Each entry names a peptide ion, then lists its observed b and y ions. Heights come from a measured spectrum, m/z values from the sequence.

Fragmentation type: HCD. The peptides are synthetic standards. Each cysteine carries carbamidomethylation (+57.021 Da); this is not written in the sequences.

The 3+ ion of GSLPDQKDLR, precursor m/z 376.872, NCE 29
145.0608 110 b2+
175.1190 250 y1+
258.1448 30 b3+
266.1661 20 y4++
288.2030 999 y2+
330.1954 70 y5++
387.7089 110 y6++
403.2299 210 y3+
436.2352 779 y7++
492.7773 40 y8++
531.3250 180 y4+
659.3835 370 y5+
774.4105 480 y6+
871.4632 210 y7+

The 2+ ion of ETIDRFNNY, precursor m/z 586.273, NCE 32
182.0812 739 y1+
231.0975 270 b2+
296.1241 130 y2+
308.1585 160 b5++
713.3365 280 y5+
762.3781 170 b6+
828.3635 739 y6+
876.4210 400 b7+
941.4476 999 y7+
990.4639 340 b8+
1042.4952 190 y8+

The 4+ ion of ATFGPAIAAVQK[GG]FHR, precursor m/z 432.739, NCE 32
173.0921 260 b2+
175.1190 589 y1+
310.1752 60 y6+++
312.1779 460 y2+
351.1957 60 y4++
377.1819 170 b4+
415.2250 270 y5++
451.2580 170 y11+++
459.2463 609 y3+
464.7592 669 y6++
474.2347 90 b5+
500.2778 749 y7++
535.7963 999 y8++
545.2719 320 b6+
592.3384 250 y9++
627.8569 230 y10++
658.3559 40 b7+
676.3833 70 y11++
701.3842 839 y4+
704.8940 130 y12++
829.4427 879 y5+
928.5112 360 y6+
999.5483 250 y7+
1070.5853 330 y8+

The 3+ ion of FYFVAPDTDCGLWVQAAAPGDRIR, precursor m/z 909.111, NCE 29
175.1190 21 y1+
311.1390 365 b2+
444.3041 54 y3+
458.2074 226 b3+
557.2758 43 b4+
628.3130 32 b5+
670.3651 11 y12++
713.4053 11 y6+
755.4178 21 y14++
835.4332 183 y15++
892.9467 21 y16++
943.4705 193 y17++
1000.9840 64 y18++
1049.5104 999 y19++
1085.0289 473 y20++
1134.5631 193 y21++
1208.0973 129 y22++

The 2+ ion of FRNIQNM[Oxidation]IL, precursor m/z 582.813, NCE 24
132.1019 50 y1+
245.1860 150 y2+
304.1768 20 b2+
387.2063 120 b6++
392.2214 40 y3+
460.7240 999 b7++
506.2643 60 y4+
517.2660 210 b8++
531.3038 80 b4+
634.3229 20 y5+
659.3624 200 b5+
773.4053 130 b6+
861.4499 20 y7+
920.4407 480 b7+
1033.5248 100 b8+

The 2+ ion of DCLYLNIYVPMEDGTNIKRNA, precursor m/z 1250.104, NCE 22
360.1990 150 y3+
389.1489 200 b3+
488.2939 100 y4+
552.2123 280 b4+
665.2963 240 b5+
779.3392 200 b6+
873.4901 500 y8+
892.4233 490 b7+
974.5015 120 y17++
988.5170 110 y9+
1055.4867 330 b8+
1056.0331 150 y18++
1154.5551 529 b9+
1192.5905 310 y20++
1205.5801 130 b20++
1345.6528 999 y12+

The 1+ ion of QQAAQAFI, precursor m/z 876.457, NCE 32
257.1244 899 b2+
279.1703 200 y2+
328.1616 966 b3+
350.2074 100 y3+
399.1987 999 b4+
478.2660 67 y4+
527.2573 233 b5+
598.2944 333 b6+
745.3628 200 b7+

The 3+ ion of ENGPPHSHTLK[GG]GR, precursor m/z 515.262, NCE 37
175.1190 120 y1+
232.1404 210 y2+
244.0928 90 b2+
413.2381 70 y6++
456.7541 140 y7++
474.2783 589 y3+
525.2836 390 y8++
573.8100 819 y9++
587.3624 529 y4+
622.3364 430 y10++
650.8471 200 y11++
688.4100 719 y5+
825.4689 470 y6+
912.5010 999 y7+
1049.5599 330 y8+
1146.6127 430 y9+

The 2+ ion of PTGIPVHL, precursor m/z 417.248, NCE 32
132.1019 30 y1+
199.1077 140 b2+
256.1292 200 b3+
269.1608 999 y2+
351.7003 40 b7++
368.2292 60 y3+
369.2133 220 b4+
465.2820 669 y4+
565.3344 80 b6+
578.3661 40 y5+
635.3875 100 y6+
736.4352 230 y7+

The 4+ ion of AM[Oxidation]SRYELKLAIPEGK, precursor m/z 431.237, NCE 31
147.1128 80 y1+
204.1343 460 y2+
215.6185 420 y4++
219.0798 30 b2+
333.1768 160 y3+
377.6631 20 b6++
393.8779 20 b10+++
428.2686 20 y8++
430.2296 999 y4+
462.2129 10 b4+
498.2526 50 b8++
501.9558 90 y13+++
543.3137 80 y5+
550.9677 40 y14+++
554.7946 120 b9++
590.3132 250 b10++
614.3508 90 y6+
646.8552 20 b11++
727.4349 50 y7+
754.3188 50 b6+
867.4029 100 b7+
995.4979 20 b8+

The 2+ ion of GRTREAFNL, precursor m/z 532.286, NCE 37
132.1019 444 y1+
214.1299 333 b2+
236.1430 333 b4++
246.1448 555 y2+
300.6642 999 b5++
315.1775 111 b3+
336.1828 444 b6++
409.7170 666 b7++
466.7385 999 b8++
471.2786 111 b4+
749.3940 222 y6+
818.4268 333 b7+
850.4418 555 y7+

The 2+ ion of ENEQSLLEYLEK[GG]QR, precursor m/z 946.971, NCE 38
175.1190 290 y1+
244.0928 310 b2+
303.1775 170 y2+
373.1354 160 b3+
501.1940 30 b4+
545.3154 410 y3+
588.2260 30 b5+
674.3580 370 y4+
787.4421 450 y5+
950.5054 839 y6+
1079.5480 999 y7+
1192.6321 979 y8+
1305.7162 380 y9+
1392.7482 549 y10+
1520.8068 110 y11+
1649.8494 10 y12+

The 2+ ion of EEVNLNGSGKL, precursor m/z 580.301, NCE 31
132.1019 220 y1+
259.0925 739 b2+
260.1969 120 y2+
317.2183 260 y3+
358.1609 90 b3+
404.2504 130 y4+
461.2718 559 y5+
575.3148 999 y6+
688.3988 430 y7+
802.4418 899 y8+
901.5101 569 y9+